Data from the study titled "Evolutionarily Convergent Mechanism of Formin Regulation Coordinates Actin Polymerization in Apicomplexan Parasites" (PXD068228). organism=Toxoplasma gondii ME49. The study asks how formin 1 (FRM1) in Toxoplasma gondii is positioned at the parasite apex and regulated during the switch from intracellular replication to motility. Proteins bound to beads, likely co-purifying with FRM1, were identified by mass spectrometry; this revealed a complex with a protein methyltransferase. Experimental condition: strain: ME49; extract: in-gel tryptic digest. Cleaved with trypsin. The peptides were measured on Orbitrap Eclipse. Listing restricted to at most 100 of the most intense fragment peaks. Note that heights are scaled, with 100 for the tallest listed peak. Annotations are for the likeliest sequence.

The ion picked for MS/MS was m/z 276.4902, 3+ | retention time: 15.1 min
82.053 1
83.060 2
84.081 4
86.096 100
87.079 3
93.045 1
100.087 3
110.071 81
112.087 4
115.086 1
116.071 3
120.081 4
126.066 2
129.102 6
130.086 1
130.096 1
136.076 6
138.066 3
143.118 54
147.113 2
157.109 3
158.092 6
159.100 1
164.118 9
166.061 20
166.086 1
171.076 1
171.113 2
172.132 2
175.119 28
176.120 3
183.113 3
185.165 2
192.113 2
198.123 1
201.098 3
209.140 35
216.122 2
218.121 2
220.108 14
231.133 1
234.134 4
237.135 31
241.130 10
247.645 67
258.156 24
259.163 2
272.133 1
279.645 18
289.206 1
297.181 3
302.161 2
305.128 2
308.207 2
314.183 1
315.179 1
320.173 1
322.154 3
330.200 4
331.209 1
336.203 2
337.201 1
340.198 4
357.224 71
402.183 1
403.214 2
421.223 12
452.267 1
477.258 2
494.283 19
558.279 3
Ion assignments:
ion	m/z
imm. L/I	86.096
imm. H	110.071
imm. R-NH3	112.087
a2	143.118
y1-H2O	157.109
y1-NH3	158.092
b2	171.113
y1	175.119
y1+i	176.120
int(VH-CO)	209.140
int(VH)	237.135
y4-CH4SO(2+)	247.645
y2-CH4SO	258.156
y4(2+)	279.645
y2-NH3	305.128
y2	322.154
int(VHV)	336.203
y3-CH4SO	357.224
y3-H2O	403.214
y3	421.223
y4-CH4SO	494.283
y4	558.279
Top hit: GLVHVM(ox)R, 99%
Modifications: oxidation on M6
Molecular formula: C35H62N12O9S
Calculated mass: 826.4483 Da
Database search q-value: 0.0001
Protein: Rhoptry neck protein RON3 (RON3, S8EX30)
Stretches of unproven order: G1-L2